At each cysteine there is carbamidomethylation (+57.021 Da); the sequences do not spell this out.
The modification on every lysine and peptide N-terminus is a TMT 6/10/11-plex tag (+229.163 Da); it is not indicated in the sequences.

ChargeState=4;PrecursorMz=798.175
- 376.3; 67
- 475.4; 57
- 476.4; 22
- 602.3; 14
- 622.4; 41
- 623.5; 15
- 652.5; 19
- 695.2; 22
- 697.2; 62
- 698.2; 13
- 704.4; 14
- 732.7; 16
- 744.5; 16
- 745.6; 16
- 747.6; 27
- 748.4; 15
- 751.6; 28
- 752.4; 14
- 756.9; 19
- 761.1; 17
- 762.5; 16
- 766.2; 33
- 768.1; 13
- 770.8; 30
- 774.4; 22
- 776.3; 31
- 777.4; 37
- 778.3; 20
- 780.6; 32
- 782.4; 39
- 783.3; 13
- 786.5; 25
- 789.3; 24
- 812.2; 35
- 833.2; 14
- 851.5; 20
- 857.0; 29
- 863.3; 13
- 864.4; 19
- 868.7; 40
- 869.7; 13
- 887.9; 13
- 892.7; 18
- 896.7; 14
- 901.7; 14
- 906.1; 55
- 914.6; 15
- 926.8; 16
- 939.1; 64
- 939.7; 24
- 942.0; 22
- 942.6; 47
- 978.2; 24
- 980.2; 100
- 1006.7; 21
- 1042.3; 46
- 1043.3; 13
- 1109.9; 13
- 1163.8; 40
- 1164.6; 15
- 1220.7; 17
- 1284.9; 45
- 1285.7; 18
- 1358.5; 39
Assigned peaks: y1 = 376.3, y2 = 475.4, y3 = 622.4, y4 = 751.6, y5 = 864.4, b6 = 851.5, b12²⁺ = 697.2, b13²⁺ = 747.6, b14²⁺ = 812.2, b15²⁺ = 868.7, b16²⁺ = 942.0, b18²⁺ = 1042.3, b21²⁺ = 1163.8, b23²⁺ = 1284.9, b24²⁺ = 1358.5, y2 M+1 = 476.4, y3 M+1 = 623.5
Ranked matches: {"RPPPSSVNTGGITEIM[Oxidation]AEGGELEFVK": "90%"}
Formula: C134[13C]8H231N33[15N]2O45S; Matched intensity: 36%; Cleavages seen: 12 of 25; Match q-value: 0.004; From protein: RNA N(6)-adenosine-methyltransferase METTL16 (Mettl16, Q9CQG2); Position in protein: 204-229; Organism: Mus musculus

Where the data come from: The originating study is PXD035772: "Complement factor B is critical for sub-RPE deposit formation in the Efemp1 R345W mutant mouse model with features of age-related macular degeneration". The origin of the sample is Mus musculus. Whole eyes minus lens; reduction, alkylation, ethanol-chloroform precipitation, trypsin digestion, TMT11 labelling, pooled, high-pH reversed-phase fractionation into 12 fractions, SPS-MS3 on Orbitrap Fusion Lumos. Digested with trypsin. Mass spectrometer Orbitrap Fusion Lumos, fragmentation CID. Low-resolution MS/MS; allow 0.5 m/z on fragment masses.